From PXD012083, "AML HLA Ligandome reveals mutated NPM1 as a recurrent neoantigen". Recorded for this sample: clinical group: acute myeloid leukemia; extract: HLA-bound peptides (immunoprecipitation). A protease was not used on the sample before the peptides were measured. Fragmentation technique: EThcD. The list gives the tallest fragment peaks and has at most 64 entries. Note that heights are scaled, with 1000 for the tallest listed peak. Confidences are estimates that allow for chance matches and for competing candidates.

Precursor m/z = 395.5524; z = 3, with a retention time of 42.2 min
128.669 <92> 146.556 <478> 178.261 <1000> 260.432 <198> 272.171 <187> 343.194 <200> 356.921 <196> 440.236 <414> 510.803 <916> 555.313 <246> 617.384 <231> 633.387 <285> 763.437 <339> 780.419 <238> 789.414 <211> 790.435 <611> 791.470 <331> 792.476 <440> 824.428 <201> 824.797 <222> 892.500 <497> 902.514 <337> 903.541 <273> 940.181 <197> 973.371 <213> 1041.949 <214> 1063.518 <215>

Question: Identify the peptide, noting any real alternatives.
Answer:
* HEREIPLKY	0.99

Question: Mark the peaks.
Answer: 510.803: c8 2+, 892.500: c7, 440.236: c3, 902.514: z7, 633.387: y5, 617.384: z5